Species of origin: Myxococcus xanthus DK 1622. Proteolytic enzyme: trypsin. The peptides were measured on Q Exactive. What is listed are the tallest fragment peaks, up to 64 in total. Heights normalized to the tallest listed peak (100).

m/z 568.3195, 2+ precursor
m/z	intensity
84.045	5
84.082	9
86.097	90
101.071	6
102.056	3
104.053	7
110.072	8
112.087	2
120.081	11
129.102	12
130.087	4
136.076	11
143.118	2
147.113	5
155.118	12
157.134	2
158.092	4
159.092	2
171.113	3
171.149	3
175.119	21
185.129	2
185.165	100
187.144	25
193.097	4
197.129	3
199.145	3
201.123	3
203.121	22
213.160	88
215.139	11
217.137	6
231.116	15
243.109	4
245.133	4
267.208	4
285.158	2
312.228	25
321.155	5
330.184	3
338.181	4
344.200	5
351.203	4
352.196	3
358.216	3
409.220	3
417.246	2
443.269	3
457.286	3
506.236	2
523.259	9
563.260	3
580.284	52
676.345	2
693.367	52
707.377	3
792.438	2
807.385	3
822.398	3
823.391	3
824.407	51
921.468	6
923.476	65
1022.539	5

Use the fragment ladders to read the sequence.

The 2+ precursor ion, m/z 568.3195, has neutral mass 1134.624 Da.

For the y series, read from the C-terminus and start from water plus a proton (19.018):
y1 175.119: +156.101 = R
y2 338.181: +163.062 = Y
y3 409.220: +71.039 = A
y4 523.259: +114.039 = N
y5 580.284: +57.025 = G
y6 693.367: +113.083 = L/I
y7 824.407: +131.040 = M
y8 923.476: +99.069 = V
y9 1022.539: +99.063 = V
What remains between the final y ion and the whole peptide (MH+)? 113.09 = L/I

From a start of one proton (1.007), the b ions read from the N-terminal end:
b2 213.160: +212.153 = maybe L/I + V; order not shown
b3 312.228: +99.068 = V
b4 443.269: +131.041 = M

Assigned peptide LVVMLGNAYR, theoretical mass 1134.622 Da. The steps do not tell L from I, so the letters chosen there are not shown by the ladders.

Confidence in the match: secure
Marked peaks: 185.165 = a2 | 86.097 = immonium L/I | 213.160 = b2 | 923.476 = y8 | 580.284 = y5 | 693.367 = y6 | 824.407 = y7 | 312.228 = b3 | 203.121 = internal VM-CO | 175.119 = y1 | 231.116 = internal VM | 136.076 = immonium Y | 523.259 = y4 | 104.053 = immonium M | 217.137 = internal ML-CO | 321.155 = y2-NH3 | 1022.539 = y9 | 344.200 = internal VML | 245.133 = internal ML | 338.181 = y2 | 158.092 = y1-NH3 | 243.109 = internal GNA | 171.149 = internal VV-CO | 199.145 = internal VV | 409.220 = y3 | 330.184 = internal VVM | 563.260 = y5-NH3 | 807.385 = y7-NH3 | 443.269 = b4 | 171.113 = internal LG | 285.158 = internal LGN | 112.087 = immonium R-NH3 | 676.345 = y6-NH3 | 143.118 = internal LG-CO | 506.236 = y4-NH3